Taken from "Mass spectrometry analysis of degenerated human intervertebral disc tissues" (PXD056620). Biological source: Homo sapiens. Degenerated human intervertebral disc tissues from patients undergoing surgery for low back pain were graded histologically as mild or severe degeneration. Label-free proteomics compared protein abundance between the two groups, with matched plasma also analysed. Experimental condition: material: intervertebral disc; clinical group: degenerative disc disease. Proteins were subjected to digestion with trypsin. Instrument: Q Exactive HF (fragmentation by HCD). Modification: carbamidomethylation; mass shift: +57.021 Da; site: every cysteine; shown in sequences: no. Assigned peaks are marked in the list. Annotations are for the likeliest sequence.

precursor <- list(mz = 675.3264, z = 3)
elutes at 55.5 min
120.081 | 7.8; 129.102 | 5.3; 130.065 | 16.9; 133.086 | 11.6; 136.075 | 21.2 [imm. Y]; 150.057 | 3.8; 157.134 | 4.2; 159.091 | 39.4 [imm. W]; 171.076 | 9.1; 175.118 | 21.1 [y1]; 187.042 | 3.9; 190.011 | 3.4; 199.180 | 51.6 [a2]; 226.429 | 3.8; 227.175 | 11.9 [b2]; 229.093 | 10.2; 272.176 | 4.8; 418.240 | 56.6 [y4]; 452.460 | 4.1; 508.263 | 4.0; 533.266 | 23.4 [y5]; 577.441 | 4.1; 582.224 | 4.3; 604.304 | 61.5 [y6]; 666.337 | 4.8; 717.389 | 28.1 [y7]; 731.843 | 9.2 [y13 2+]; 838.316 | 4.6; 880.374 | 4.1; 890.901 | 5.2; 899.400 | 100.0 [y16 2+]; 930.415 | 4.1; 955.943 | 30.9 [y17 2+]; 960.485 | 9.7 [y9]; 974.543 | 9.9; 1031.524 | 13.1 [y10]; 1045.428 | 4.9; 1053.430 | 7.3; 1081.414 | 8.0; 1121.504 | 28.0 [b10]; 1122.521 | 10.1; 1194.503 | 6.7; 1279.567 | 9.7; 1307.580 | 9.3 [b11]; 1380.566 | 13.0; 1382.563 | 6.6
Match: ILGYDRCDAGWLADGSVR [very strong, 99%]
Modifications: only the fixed ones; Mass error: -0.4 ppm; Matched intensity: 72%; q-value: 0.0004; Source protein: Hyaluronan and proteoglycan link protein 1 (HAPLN1, P10915); Organism: Homo sapiens; Precursor neutral mass: 2022.957 Da